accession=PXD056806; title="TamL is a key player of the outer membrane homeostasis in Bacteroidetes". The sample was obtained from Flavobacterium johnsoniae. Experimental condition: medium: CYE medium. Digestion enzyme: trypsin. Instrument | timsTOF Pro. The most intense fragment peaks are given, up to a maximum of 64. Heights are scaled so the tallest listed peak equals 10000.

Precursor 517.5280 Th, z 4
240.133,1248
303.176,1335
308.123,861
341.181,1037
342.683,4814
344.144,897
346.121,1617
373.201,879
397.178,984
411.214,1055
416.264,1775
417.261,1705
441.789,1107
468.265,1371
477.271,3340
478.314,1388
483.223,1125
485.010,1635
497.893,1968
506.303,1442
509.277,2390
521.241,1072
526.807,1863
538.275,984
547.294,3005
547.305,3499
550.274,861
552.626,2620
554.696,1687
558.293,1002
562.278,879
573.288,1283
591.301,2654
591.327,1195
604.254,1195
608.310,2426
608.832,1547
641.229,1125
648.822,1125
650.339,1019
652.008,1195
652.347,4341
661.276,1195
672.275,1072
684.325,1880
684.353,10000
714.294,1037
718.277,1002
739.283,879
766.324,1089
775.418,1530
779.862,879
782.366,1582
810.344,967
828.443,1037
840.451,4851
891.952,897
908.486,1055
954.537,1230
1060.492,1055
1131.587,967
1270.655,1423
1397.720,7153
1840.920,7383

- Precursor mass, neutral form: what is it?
  2066.083 Da, from (m/z − 1.00728) × 4.

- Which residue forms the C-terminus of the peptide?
  Arginine, symbol R.

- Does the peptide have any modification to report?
  None.

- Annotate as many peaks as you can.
  303.18 is y3 +GAR, 416.26 is y4 +I, 547.31 is y5 +M, 684.35 is y6 +H, 342.68 is y6++, 840.45 is y8 +GV, 477.27 is y9++ +L, 526.81 is y10++ +V, 591.33 is y11++ +E, 1397.72 is y13 +TD, 509.28 is y14+++ +K, 1840.92 is y17 +ADE, 652.01 is y18+++ +L, 344.14 is internal-DEV, 346.12 is internal-TDE

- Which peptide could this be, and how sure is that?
  #1 ILADEKTDEVLGVHMIGAR (99%)

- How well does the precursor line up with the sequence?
  m/z (calc) = 517.5280; error = -0.1 ppm.

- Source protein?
  Dihydrolipoyl dehydrogenase (SAMN05444388_106129, A0A1M5Q0I2), residues 399 to 417 (other genes whose proteins hold it: 1).

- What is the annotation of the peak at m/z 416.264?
  mz=416.264; ion=y4; description=the last 4 residues (IGAR), charge 1+